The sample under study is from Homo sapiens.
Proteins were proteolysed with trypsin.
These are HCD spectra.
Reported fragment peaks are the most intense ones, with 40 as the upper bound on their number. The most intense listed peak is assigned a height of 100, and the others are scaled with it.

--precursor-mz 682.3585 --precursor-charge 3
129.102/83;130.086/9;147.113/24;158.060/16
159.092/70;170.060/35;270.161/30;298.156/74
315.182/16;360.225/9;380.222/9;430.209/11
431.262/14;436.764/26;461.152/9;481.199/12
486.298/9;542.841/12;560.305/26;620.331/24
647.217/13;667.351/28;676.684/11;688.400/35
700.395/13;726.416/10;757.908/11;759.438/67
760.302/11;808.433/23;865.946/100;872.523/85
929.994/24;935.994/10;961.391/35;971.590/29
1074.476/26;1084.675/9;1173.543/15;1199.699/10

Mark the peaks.
147.113 [y1 +K], 360.225 [y3 +NV], 431.262 [y4 +A], 560.305 [y5 +E], 688.400 [y6 +K], 759.438 [y7 +A], 380.222 [y7²⁺], 872.523 [y8 +L], 436.764 [y8²⁺], 971.590 [y9 +V], 486.298 [y9²⁺], 1084.675 [y10 +L], 542.841 [y10²⁺], 1199.699 [y11 +D], 700.395 [y13²⁺ +EA], 757.908 [y14²⁺ +D], 808.433 [y15²⁺ +T], 865.946 [y16²⁺ +D], 929.994 [y17²⁺ +K], 620.331 [y17³⁺], 315.182 [b2 +WK], 430.209 [b3 +D], 961.391 [b8], 481.199 [b8²⁺], 1074.476 [b9 +L], 1173.543 [b10 +V], 129.102 [y1-H2O], 130.086 [y1-NH3], 298.156 [b2-NH3], 676.684 [p-NH3³⁺], 461.152 [internal-DTDE], 159.092 [immonium W]

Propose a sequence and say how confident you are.
WKDTDEADLVLAKEANVK
Estimated confidence: very strong, 99%
Runners-up: none close